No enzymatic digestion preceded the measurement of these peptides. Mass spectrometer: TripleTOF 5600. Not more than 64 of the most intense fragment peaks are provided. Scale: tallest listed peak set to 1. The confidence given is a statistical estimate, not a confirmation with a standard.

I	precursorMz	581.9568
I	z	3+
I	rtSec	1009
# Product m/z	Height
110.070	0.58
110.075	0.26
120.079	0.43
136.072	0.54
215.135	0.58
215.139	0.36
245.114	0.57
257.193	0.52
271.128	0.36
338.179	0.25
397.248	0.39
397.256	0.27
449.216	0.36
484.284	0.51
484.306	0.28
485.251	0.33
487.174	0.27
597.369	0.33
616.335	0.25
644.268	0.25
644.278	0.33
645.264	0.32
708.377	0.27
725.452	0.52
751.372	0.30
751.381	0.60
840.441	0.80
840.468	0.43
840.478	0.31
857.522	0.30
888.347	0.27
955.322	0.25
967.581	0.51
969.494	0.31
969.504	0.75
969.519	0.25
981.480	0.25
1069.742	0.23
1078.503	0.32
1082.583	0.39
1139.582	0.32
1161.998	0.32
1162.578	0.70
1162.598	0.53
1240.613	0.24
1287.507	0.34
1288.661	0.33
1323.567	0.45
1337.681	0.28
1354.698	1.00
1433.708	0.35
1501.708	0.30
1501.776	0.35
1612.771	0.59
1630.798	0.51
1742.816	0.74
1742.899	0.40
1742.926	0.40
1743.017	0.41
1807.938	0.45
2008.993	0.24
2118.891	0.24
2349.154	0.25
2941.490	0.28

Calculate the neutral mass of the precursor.
The expression (m/z − 1.00728) × 3 evaluates to 1742.849 Da.

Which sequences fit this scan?
- IEM[Oxidation]NGTLEDQLSHLK: 0.99

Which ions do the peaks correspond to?
397.26,y3
484.28,y4
597.37,y5
725.45,y6
840.47,y7
969.50,y8
485.25,y8^2
1082.58,y9
1240.61,y11
1354.70,y12
1501.71,y13
751.37,y13^2
1630.80,y14
1337.68,y12-NH3
1612.77,y14-H2O
487.17,b4-NH3
644.27,b6-H2O
645.26,b6-NH3
215.14,a2
338.18,internal LSH
110.07,immonium H

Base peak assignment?
Ion y12 is the peak at m/z 1354.698: the last 12 residues (NGTLEDQLSHLK), charge 1+.

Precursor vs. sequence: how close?
Against the calculated m/z of 581.9576, the error is -1.3 ppm.

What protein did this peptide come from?
Alpha-actinin-4 (ACTN4, O43707), residues 677 to 691.

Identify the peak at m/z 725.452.
Assignment for m/z 725.452: y6, i.e. the last 6 residues (QLSHLK), charge 1+.